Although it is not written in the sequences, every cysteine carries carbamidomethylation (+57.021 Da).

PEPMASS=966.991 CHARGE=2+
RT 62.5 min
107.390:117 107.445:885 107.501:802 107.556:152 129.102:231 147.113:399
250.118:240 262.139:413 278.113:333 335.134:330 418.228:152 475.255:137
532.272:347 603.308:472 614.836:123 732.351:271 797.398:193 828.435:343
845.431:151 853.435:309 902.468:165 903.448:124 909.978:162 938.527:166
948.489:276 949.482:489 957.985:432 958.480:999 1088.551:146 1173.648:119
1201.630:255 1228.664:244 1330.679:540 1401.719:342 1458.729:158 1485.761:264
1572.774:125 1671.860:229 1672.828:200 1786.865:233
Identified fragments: 147.113: y1, 262.139: y2, 418.228: y4, 475.255: y5, 532.272: y6, 603.308: y7, 732.351: y8, 845.431: y9, 1228.664: y12, 614.836: y12^2, 1485.761: y15, 828.435: y17^2, 909.978: y18^2, 278.113: b2, 335.134: b3, 1088.551: b10, 1201.630: b11, 1330.679: b12, 1401.719: b13, 1458.729: b14, 1572.774: b16, 1671.860: b17, 1786.865: b18, 129.102: y1-H2O, 250.118: a2, 957.985: prec-H2O^2, 958.480: prec-NH3^2
ID: NYGIAADRLNIEAGGGVDK
Reliability: confident
Next best: none
Molecular formula: C82H133N25O29
Intensity explained: 67%
Precursor neutral mass: 1931.967 Da
Residues whose order the peaks leave open: A5-D7, R8-N10

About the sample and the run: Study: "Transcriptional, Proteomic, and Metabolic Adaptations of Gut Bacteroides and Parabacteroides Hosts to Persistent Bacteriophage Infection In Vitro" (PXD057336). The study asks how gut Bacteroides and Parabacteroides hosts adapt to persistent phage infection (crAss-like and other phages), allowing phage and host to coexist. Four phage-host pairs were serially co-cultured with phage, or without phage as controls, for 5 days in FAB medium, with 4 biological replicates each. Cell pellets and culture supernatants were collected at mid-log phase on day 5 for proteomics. Proteins were proteolysed with trypsin. These are HCD spectra acquired on Orbitrap Exploris 480.